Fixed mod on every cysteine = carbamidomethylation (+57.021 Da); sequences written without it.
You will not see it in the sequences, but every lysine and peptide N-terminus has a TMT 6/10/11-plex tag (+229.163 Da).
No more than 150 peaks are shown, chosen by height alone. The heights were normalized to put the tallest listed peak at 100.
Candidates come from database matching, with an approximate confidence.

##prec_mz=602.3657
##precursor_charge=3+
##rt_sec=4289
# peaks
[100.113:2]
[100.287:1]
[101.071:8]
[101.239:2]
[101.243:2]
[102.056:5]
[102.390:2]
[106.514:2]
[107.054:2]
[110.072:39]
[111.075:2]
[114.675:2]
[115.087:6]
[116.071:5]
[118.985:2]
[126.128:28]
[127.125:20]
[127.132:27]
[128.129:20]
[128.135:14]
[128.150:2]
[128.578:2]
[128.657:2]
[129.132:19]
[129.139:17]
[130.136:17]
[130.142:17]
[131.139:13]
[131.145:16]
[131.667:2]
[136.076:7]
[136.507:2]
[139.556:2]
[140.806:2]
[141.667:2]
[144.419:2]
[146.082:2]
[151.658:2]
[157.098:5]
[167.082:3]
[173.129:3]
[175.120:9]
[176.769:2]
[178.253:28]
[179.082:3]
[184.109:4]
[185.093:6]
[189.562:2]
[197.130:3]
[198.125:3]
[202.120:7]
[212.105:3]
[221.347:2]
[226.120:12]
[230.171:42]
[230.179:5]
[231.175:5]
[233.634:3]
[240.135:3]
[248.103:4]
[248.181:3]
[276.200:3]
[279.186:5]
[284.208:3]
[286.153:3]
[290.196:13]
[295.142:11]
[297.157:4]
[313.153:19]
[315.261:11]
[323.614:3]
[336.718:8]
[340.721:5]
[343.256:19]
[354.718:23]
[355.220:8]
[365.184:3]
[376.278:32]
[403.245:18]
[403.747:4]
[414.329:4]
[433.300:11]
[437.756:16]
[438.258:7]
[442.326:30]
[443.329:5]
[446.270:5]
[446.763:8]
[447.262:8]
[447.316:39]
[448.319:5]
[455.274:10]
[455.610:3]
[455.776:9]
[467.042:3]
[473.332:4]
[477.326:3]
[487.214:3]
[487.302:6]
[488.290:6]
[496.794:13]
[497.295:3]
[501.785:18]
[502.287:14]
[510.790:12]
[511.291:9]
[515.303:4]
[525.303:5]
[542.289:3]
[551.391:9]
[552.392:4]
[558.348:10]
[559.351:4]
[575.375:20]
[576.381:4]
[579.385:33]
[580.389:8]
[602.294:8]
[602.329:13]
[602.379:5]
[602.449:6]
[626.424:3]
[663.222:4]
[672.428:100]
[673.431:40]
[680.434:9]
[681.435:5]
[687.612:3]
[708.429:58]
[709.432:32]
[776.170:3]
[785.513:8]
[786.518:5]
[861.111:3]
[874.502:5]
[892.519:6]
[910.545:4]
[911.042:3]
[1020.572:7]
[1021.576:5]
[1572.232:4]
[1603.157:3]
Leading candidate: IVHEPSQLPQAK
How sure: very strong, 99%
Mods: only the fixed ones; Molecular formula: C76[13C]8H139N19[15N]2O22; Calculated monoisotopic mass: 1804.0613 Da; Mass error: +7.8 ppm; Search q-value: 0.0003; Source protein: Pyrimidine-nucleoside phosphorylase (Dhaf_3447, B8FPN3); Neutral mass: 1804.075 Da; Specificity: one end was not made by the enzyme; Residues the ladder does not order: none
Interpreted peaks:
376.278: y1
447.316: y2
575.375: y3
672.428: y4
336.718: y4(2+)
785.513: y5
343.256: b1
442.326: b2
579.385: b3
290.196: b3(2+)
708.429: b4
354.718: b4(2+)
403.245: b5(2+)
892.519: b6
446.763: b6(2+)
1020.572: b7
510.790: b7(2+)
558.348: y3-NH3
874.502: b6-H2O
437.756: b6-H2O(2+)
501.785: b7-H2O(2+)
315.261: a1
414.329: a2
551.391: a3
680.434: a4
157.098: internal-PS-CO
167.082: internal-PS-H2O
185.093: internal-PS
198.125: internal-PQ-CO
226.120: internal-PQ
295.142: internal-PSQ-H2O
297.157: internal-PQA
313.153: internal-PSQ
101.071: imm. Q
102.056: imm. E
110.072: imm. H
230.171: tag ion
126.128: tag reporter
127.125: tag reporter
127.132: tag reporter
128.129: tag reporter
128.135: tag reporter
129.132: tag reporter
129.139: tag reporter
130.136: tag reporter
130.142: tag reporter
131.139: tag reporter
131.145: tag reporter
111.075: imm. H 13C
231.175: tag ion 13C
355.220: b4(2+) 13C
403.747: b5(2+) 13C
438.258: b6-H2O(2+) 13C
443.329: b2 13C
447.262: b6(2+) 13C
448.319: y2 13C
502.287: b7-H2O(2+) 13C
511.291: b7(2+) 13C
552.392: a3 13C
559.351: y3-NH3 13C
576.381: y3 13C
580.389: b3 13C
673.431: y4 13C
681.435: a4 13C
709.432: b4 13C
786.518: y5 13C
1021.576: b7 13C

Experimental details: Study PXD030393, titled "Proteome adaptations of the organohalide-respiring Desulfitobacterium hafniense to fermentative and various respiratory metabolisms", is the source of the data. The origin of the sample is Desulfitobacterium hafniense DCB-2. Recorded for this sample: strain: DCB-2; material: cells; extract: OFF-Gel peptide fraction; fraction: 09. For digestion, trypsin was used. How were the spectra acquired? On Orbitrap Fusion Lumos, using HCD.